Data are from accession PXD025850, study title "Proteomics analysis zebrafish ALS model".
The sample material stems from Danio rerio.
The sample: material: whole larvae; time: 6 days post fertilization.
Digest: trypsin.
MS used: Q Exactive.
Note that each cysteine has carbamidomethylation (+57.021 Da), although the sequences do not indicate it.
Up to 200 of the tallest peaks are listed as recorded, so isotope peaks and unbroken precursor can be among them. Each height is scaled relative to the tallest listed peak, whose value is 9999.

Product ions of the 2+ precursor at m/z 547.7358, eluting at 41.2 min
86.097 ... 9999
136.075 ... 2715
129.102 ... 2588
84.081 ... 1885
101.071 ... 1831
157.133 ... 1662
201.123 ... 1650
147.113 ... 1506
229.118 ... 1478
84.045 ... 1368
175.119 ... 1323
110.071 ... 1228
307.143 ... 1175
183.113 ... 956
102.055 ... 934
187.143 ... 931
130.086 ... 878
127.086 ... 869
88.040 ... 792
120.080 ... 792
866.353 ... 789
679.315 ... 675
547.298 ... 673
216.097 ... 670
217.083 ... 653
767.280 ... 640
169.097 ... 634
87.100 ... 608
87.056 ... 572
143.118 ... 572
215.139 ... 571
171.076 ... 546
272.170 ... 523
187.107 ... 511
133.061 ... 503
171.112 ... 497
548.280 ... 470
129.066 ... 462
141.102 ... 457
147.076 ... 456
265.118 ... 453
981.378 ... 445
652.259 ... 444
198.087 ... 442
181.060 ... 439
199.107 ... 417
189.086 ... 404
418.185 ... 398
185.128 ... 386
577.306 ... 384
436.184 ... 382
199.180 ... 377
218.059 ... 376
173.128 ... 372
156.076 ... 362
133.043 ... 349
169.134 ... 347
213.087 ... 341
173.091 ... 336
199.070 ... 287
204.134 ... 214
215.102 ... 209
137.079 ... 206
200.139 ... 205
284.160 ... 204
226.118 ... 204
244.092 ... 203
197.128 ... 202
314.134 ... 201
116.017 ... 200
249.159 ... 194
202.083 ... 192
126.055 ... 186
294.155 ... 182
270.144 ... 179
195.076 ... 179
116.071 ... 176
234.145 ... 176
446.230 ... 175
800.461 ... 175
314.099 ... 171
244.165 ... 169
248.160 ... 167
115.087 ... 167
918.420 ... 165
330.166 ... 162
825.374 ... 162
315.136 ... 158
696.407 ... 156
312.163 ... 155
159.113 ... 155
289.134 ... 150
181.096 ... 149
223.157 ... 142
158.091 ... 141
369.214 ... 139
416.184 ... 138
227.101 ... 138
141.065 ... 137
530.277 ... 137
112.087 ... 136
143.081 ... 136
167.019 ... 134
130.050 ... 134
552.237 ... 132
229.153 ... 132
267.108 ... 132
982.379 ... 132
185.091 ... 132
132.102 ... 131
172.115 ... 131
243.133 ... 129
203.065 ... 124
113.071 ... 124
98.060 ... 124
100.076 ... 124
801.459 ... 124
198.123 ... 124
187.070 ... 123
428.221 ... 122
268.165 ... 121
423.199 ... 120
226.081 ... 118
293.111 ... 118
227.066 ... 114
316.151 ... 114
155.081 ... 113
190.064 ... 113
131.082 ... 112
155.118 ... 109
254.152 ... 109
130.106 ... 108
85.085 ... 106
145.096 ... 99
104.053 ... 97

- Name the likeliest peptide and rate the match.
  1) LDVDSEECK, 99%

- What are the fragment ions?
  84.045  imm. E-H2O
84.081  imm. K-NH3
85.085  imm. K-NH3 M+1
86.097  imm. L/I
87.100  imm. L/I M+1
88.040  imm. D
102.055  imm. E
129.102  y1-H2O
130.086  y1-NH3
130.106  y1-H2O M+1
133.043  imm. C(cam)
147.113  y1
201.123  a2
229.118  b2
289.134  y2-H2O
307.143  y2
436.184  y3
652.259  y5
767.280  y6
866.353  y7
981.378  y8
982.379  y8 M+1

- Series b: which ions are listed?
  b2.